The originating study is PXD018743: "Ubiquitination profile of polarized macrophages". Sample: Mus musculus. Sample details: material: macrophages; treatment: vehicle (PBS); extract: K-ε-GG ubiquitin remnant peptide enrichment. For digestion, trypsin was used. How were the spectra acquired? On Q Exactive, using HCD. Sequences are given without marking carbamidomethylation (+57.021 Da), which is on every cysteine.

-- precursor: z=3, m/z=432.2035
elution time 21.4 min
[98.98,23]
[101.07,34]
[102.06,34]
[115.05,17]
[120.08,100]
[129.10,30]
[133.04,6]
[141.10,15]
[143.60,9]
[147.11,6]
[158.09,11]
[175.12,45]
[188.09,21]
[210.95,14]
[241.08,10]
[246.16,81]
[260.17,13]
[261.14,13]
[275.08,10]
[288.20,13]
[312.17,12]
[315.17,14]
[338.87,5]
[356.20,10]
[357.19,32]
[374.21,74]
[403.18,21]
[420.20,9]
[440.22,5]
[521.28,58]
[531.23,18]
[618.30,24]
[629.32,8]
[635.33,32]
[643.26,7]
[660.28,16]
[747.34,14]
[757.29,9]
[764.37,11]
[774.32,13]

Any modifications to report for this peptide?
Yes (a diglycine remnant of ubiquitin on K1).

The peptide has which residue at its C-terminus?
Arginine (R).

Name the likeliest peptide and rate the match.
K[GG]CQENFQAR [almost certain, 99%]

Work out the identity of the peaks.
[(120.08, "imm(F)"), (246.16, "y2"), (374.21, "y3"), (521.28, "y4"), (175.12, "y1"), (101.07, "imm(Q)"), (102.06, "imm(E)"), (635.33, "y5"), (357.19, "y3-NH3"), (618.30, "y5-NH3"), (403.18, "b2"), (660.28, "b4"), (747.34, "y6-NH3"), (774.32, "b5"), (261.14, "y4 2+"), (764.37, "y6"), (158.09, "y1-NH3"), (356.20, "y3-H2O"), (757.29, "b5-NH3"), (643.26, "b4-NH3"), (133.04, "imm(C(cam))")]

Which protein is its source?
Serine protease FAM111A (Fam111a, Q9D2L9), residues 494 to 502.

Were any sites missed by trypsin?
Missed sites: 0.

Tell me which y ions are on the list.
y1, y2, y3, y4, y5 and y6.